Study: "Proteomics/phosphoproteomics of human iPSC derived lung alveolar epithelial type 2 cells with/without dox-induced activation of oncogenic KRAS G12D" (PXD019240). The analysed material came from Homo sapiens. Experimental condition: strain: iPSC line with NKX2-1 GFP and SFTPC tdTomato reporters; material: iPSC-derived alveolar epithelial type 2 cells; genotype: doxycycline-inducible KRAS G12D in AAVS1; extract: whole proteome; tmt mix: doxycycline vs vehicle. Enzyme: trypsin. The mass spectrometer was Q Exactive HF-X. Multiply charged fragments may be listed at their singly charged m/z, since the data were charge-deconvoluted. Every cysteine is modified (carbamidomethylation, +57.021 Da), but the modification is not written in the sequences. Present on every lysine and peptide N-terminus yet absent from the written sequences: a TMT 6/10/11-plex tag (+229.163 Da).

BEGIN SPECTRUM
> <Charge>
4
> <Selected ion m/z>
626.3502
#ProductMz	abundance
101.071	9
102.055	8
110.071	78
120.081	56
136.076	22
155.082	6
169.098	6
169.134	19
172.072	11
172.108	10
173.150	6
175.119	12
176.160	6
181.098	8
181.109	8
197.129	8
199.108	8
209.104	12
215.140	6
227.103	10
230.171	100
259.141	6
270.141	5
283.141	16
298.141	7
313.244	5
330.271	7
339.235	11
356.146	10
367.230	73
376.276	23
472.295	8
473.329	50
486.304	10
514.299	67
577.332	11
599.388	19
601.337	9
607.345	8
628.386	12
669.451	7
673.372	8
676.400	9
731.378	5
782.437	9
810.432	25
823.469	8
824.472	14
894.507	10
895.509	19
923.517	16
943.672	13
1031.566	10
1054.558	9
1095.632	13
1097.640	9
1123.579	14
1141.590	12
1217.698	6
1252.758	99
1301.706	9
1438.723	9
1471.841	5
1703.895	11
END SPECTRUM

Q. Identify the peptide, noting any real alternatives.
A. NLESHLMSPAEIPGQPVPK
Assignment confidence: 0.99
Competing matches: n/a

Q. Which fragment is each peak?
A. y1 (376.276), y2 (473.329), y4 (669.451), b4 (673.372), b5 (810.432), b6 (923.517), b7 (1054.558), b8 (1141.590), b11 (1438.723), b8-H2O (1123.579), a5 (782.437), int PGQ (283.141), int PAE (298.141), Imm-Q (101.071), Imm-E (102.055), Imm-H (110.071), intact tag (230.171)

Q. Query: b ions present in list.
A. b4, b5, b6, b7, b8 and b11.

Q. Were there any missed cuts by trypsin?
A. No missed cleavages.

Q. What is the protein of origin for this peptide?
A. Eukaryotic translation initiation factor 4E transporter (EIF4ENIF1, Q9NRA8), residues 506 to 524.